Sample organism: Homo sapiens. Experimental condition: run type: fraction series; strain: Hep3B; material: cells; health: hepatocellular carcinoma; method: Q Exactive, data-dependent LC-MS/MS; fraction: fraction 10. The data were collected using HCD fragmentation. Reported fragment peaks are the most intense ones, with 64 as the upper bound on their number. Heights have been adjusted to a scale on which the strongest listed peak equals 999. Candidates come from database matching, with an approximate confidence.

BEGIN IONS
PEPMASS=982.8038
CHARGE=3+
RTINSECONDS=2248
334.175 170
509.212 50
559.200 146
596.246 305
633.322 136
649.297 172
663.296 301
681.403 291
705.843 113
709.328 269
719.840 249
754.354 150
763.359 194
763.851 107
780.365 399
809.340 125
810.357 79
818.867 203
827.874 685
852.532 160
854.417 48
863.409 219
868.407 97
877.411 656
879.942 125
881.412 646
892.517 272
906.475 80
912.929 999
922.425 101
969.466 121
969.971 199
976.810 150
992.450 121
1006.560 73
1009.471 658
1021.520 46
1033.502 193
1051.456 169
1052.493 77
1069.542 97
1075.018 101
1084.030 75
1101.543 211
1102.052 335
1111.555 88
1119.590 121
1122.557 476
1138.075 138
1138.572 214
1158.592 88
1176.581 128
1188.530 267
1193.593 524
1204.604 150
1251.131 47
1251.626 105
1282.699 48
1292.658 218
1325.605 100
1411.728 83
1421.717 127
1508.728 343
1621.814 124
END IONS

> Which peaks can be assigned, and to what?
509.21  y4
596.25  y5
709.33  y6
780.37  y7
881.41  y8
1009.47  y9
1122.56  y10
1193.59  y11
1292.66  y12
1421.72  y13
1508.73  y14
1621.81  y15
879.94  y16 2+
1069.54  y19 2+
1138.08  y20 2+
559.20  b6
809.34  b8
922.43  b9
1051.46  b10
1188.53  b11
663.30  b12 2+
719.84  b13 2+
763.36  b14 2+
827.87  b15 2+
877.41  b16 2+
912.93  b17 2+
969.47  b18 2+
1033.50  b19 2+
1084.03  b20 2+
863.41  y8-H2O
992.45  y9-NH3
1176.58  y11-NH3
754.35  b14-H2O 2+
818.87  b15-H2O 2+
868.41  b16-H2O 2+
1075.02  b20-H2O 2+
976.81  p-H2O 3+
969.97  b18 2+ 13C
1138.57  y20 2+ 13C

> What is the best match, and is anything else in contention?
1. (pyro)-QSSSEGIHLEHHLSEVALQTALSC(cam)SSR (prob. 0.99)

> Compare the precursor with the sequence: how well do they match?
That is an error of -1.4 ppm, since the calculated m/z is 982.8052.

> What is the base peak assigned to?
m/z 912.929 represents b17 2+, namely the first 17 residues (QSSSEGIHLEHHLSEVA), charge 2+.

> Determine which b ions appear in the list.
b6, b8, b9, b10, b11, b12, b13, b14, b15, b16, b17, b18, b19 and b20.